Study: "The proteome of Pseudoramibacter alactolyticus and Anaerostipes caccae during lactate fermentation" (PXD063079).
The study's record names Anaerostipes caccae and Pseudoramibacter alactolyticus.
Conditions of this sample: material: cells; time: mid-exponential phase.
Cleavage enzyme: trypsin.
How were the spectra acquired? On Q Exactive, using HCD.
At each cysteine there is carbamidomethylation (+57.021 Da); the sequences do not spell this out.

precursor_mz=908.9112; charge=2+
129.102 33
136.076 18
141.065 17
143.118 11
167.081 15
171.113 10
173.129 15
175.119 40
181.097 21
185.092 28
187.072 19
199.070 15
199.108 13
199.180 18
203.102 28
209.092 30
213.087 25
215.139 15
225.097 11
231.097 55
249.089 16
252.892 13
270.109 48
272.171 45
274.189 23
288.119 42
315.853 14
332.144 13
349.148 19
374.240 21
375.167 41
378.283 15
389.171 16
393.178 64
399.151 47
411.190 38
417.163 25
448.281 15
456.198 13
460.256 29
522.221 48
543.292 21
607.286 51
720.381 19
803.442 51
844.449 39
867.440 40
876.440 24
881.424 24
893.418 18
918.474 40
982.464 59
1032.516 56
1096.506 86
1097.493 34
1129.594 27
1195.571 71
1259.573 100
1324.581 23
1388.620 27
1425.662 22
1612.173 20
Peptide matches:
* EPTTEYNDFIM[Oxidation]GEVR - 99%
PTMs: oxidation on M11
Elemental formula: C78H117N19O29S
Monoisotopic mass: 1815.7985 Da
Mass error: +5.1 ppm
Intensity explained: 45%
Bond coverage: 10 of 14
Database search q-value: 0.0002
Protein: Pyruvate:ferredoxin oxidoreductase (nifJ, B0MBA7)
Protein positions: 1124-1138
Protein's organism: Anaerostipes caccae
Precursor neutral mass: 1815.808 Da
Assigned peaks: {"imm(Y)": 136.076, "y1": 175.119, "a2": 199.108, "b2-H2O": 209.092, "y2": 274.189, "internal-TTE": 332.144, "b4-H2O": 411.190, "y4": 460.256, "y5-CH4SO": 543.292, "y5": 607.286, "y6": 720.381, "y7-CH4SO": 803.442, "y7": 867.440, "y8-CH4SO": 918.474, "y8": 982.464, "y9-CH4SO": 1032.516, "y9": 1096.506, "y10-CH4SO": 1195.571, "y10": 1259.573, "y11": 1388.620, "y12-CH4SO": 1425.662}